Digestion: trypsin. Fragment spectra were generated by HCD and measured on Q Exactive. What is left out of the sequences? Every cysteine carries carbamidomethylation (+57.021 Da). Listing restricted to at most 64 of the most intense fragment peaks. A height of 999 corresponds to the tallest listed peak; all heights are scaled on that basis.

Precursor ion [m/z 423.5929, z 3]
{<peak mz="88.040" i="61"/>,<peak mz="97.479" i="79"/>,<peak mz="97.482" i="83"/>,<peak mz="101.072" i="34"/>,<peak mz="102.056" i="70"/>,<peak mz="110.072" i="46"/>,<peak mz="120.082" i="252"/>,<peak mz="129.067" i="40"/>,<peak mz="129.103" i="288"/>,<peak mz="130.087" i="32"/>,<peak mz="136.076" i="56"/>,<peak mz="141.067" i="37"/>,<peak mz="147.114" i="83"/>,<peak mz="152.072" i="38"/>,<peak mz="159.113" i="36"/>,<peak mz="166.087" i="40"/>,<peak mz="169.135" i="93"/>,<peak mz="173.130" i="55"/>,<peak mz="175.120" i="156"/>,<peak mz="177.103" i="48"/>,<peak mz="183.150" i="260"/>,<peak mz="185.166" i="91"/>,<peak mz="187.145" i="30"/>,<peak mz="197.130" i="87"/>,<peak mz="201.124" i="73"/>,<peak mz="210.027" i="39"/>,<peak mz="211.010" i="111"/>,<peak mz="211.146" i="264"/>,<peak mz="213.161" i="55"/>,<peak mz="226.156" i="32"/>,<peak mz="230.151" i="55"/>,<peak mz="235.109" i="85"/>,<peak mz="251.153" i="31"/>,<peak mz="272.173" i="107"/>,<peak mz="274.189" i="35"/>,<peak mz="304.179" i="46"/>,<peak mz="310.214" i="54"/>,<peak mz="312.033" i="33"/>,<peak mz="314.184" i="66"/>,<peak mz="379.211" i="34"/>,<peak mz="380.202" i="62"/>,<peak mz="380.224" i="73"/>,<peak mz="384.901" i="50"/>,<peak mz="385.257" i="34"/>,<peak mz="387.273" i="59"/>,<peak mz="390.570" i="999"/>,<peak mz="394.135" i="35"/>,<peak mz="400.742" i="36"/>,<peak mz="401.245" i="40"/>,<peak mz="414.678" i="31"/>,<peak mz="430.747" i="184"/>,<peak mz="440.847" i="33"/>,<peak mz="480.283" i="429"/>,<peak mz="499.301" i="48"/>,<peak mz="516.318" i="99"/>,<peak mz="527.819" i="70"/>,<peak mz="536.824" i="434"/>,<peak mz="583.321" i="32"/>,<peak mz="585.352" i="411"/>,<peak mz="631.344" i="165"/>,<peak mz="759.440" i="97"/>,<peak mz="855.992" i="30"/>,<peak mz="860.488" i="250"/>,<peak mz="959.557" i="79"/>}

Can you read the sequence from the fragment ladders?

The precursor, m/z 423.5929 with charge state 3+, has neutral mass 1267.757 Da.

y ions read from the C-terminal end; the starting point is water plus a proton (19.018):
y1 175.120: +156.102 = R
y2 274.189: +99.069 = V
y3 387.273: +113.084 = L/I
y4 516.318: +129.045 = E
y5 631.344: +115.026 = D
y6 759.440: +128.096 = K
y7 860.488: +101.048 = T
y8 959.557: +99.069 = V
Difference between MH+ and the last y ion: 309.21 = a gap, left open

Start at 1.007 (a proton) and follow the b series from the N-terminus:
b2 197.130: +196.123 = a gap that fits P + V (order open)
b3 310.214: +113.084 = L/I

Combined: (196.123 Da)LVTKDELVR. These steps give only the mass of each gap. I and L are not distinguished.

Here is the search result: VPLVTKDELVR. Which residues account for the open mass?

- VP: calculated 196.121, observed 196.123
Whole peptide: calculated 1267.750 Da, measured 1267.757.

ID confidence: confident
Matched peaks: D immonium 88.040 | E immonium 102.056 | a2 169.135 | y1 175.120 | b2 197.130 | y2 274.189 | b3 310.214 | y6^2+ 380.224 | y3 387.273 | y10^3+ 390.570 | y7^2+ 430.747 | y8^2+ 480.283 | y4 516.318 | y9-H2O^2+ 527.819 | y9^2+ 536.824 | y10^2+ 585.352 | y5 631.344 | y6 759.440 | y7 860.488 | y8 959.557